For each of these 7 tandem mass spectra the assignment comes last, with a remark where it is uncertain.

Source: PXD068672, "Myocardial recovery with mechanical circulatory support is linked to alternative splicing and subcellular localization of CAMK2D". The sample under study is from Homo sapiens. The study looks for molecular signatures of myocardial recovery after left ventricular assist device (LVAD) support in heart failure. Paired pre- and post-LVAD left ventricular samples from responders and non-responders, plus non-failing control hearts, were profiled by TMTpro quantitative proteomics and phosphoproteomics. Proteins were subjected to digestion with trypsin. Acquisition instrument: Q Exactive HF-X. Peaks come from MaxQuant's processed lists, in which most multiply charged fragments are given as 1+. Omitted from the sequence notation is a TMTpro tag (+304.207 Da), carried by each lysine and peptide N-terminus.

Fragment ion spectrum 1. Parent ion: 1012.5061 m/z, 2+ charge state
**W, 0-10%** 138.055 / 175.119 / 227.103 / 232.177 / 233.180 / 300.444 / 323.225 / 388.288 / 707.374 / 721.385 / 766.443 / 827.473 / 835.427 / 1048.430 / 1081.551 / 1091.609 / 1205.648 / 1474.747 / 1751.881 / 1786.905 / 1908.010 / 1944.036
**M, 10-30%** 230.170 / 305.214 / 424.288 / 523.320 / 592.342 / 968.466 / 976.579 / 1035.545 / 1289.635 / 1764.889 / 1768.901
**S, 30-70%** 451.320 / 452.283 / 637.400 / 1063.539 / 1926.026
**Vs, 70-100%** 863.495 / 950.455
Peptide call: FAS[+79.9663]ENDLPEWK
Probability correct: 99%
Peak labels: internal-PE 227.103, cleaved tag 305.214, a(1) 424.288, y(1) 451.320, b(1) 452.283, b(2) 523.320, b(3)-H3PO4 592.342, y(2) 637.400, b(4)-H3PO4 721.385, y(3) 766.443, b(5)-H3PO4 835.427, y(4) 863.495, b(6)-H3PO4 950.455, y(5) 976.579, b(6) 1048.430, b(7)-H3PO4 1063.539, y(6) 1091.609, y(7) 1205.648, b(9)-H3PO4 1289.635, y(10)-H3PO4 1474.747

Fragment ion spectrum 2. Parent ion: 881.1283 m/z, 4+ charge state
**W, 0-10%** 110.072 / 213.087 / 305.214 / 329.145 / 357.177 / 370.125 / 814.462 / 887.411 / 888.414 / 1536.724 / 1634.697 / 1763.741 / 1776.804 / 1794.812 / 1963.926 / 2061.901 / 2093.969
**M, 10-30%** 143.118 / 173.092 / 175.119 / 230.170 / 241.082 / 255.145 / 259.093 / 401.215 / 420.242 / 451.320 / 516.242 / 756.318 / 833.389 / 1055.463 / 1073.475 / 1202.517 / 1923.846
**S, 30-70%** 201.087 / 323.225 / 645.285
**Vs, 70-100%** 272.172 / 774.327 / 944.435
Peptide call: AEVGAPLS[+79.9663]PDHSEEEEEEEEGLEEDEPR
Probability correct: 75%
Other contenders: AEVGAPLSPDHS[+79.9663]EEEEEEEEGLEEDEPR - 10%
The doubt is over which residue is modified.
Peak labels, assuming the first: imm. H 110.072, y(1) 175.119, internal-PD 213.087, internal-EE-H2O 241.082, y(2)-NH3 255.145, internal-EE 259.093, y(2) 272.172, cleaved tag 305.214, internal-EVGA 357.177, y(3) 401.215, y(4) 516.242, y(5) 645.285, y(6)-H2O 756.318, y(6) 774.327, y(7) 887.411, y(7) 13C 888.414, y(8) 944.435, y(9)-H2O 1055.463, y(9) 1073.475, y(10) 1202.517, b(16)-H3PO4 1963.926, b(16) 2061.901

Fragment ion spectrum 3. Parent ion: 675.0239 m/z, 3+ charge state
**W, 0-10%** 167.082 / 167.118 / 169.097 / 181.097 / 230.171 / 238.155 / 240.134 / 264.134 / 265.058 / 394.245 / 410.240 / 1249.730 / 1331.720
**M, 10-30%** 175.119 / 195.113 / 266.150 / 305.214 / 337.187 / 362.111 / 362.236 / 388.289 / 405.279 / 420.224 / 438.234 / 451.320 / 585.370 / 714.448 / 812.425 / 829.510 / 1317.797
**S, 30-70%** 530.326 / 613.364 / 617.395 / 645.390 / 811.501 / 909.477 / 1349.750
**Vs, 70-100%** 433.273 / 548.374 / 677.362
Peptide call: GAPM[+15.9949]PPAATPPS[+79.9663]PK
Probability correct: 99%
Peak labels: internal-PP-CO 167.118, internal-AP 169.097, internal-PP 195.113, internal-PAA 240.134, internal-PS[+79.9663] 265.058, internal-PPA 266.150, cleaved tag 305.214, internal-PPAA 337.187, internal-PPS[+79.9663] 362.111, b(1) 362.236, a(2) 405.279, b(2) 433.273, internal-PPAAT 438.234, y(1) 451.320, b(3) 530.326, y(2) 548.374, b(4)-CH4SO 613.364, y(3)-H3PO4 617.395, b(4) 677.362, y(4)-H3PO4 714.448, y(5)-H3PO4 811.501, y(4) 812.425, y(5) 909.477

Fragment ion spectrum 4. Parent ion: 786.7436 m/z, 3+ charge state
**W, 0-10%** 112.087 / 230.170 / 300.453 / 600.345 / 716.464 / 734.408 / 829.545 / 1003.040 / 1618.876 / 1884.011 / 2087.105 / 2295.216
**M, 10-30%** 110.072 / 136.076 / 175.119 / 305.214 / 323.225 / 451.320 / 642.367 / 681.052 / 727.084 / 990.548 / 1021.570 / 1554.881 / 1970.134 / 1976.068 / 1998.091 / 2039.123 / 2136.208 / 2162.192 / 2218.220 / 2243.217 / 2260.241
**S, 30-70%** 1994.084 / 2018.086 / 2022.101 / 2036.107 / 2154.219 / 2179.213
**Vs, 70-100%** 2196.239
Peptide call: AGLLGLLEEM[+15.9949]RDERLS[+79.9663]R
Probability correct: 90%
Peak labels: imm. R-NH3 112.087, y(1) 175.119, cleaved tag 305.214, y(5)-H3PO4 642.367, b(5) 716.464, b(6) 829.545, b(12)-CH4SO 1554.881, b(12) 1618.876

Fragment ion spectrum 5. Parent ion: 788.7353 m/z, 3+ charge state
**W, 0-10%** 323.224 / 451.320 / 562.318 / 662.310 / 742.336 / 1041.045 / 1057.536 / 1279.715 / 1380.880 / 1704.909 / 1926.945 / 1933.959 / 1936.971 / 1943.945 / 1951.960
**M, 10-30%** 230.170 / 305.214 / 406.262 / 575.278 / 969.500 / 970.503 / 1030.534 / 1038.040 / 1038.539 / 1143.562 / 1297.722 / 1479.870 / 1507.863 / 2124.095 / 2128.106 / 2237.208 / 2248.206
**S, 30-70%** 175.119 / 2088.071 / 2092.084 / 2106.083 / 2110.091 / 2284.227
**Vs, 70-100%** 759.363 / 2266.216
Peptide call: TSS[+79.9663]KESSPIPSPTSDR
Probability correct: 55%
Other contenders: TS[+79.9663]SKESSPIPSPTSDR - 40%
The doubt is over which residue is modified.
Peak labels, assuming the first: y(1) 175.119, cleaved tag 305.214, b(1) 406.262, b(3)-H3PO4 562.318, y(5) 575.278, y(6) 662.310, y(7)-NH3 742.336, y(7) 759.363, y(9) 969.500, b(14)++ 1038.040, b(14)++ 13C 1038.539, y(11) 1143.562, b(7)-H3PO4 1297.722, b(9)-H3PO4 1507.863, y(13) 1704.909

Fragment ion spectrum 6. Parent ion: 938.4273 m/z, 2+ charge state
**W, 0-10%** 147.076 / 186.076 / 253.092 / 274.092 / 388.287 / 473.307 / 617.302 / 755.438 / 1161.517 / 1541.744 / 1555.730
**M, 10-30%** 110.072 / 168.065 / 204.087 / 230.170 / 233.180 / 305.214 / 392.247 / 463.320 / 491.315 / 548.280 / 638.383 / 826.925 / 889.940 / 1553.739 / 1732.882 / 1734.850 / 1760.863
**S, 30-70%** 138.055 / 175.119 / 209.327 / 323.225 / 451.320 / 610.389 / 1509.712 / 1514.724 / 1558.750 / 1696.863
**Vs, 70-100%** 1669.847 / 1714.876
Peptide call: SVFM[+15.9949]SSTTS[+79.9663]ASGTGR
Probability correct: 55%
Other contenders: SVFM[+15.9949]S[+79.9663]STTSASGTGR - 10%; SVFM[+15.9949]SS[+79.9663]TTSASGTGR - 5%; none of these - 30%
The doubt is over which residue is modified.
Peak labels, assuming the first: y(1) 175.119, cleaved tag 305.214, b(1) 392.247, a(2) 463.320, b(2)-H2O 473.307, b(2) 491.315, y(6) 548.280, a(3) 610.389, y(7)-H3PO4 617.302, b(3) 638.383

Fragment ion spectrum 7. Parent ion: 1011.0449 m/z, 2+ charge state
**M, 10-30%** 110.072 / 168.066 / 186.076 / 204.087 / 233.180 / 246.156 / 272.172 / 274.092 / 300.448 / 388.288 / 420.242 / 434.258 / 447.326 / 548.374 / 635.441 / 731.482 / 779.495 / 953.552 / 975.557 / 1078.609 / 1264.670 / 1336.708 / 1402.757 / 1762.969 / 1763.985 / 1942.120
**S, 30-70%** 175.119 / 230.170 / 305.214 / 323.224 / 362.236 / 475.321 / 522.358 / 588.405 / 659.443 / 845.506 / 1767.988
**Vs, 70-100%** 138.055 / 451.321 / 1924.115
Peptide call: GILAADES[+79.9663]TGSIAK
Probability correct: 70%
Other contenders: GILAADEST[+79.9663]GSIAK - 30%
The doubt is over which residue is modified.
Peak labels, assuming the first: cleaved tag 305.214, b(1) 362.236, a(2) 447.326, y(1) 451.321, b(2) 475.321, y(2) 522.358, b(3) 588.405, y(3) 635.441, b(4) 659.443, y(5) 779.495, b(6) 845.506, y(8)-H3PO4 1078.609, y(10)-H3PO4 1264.670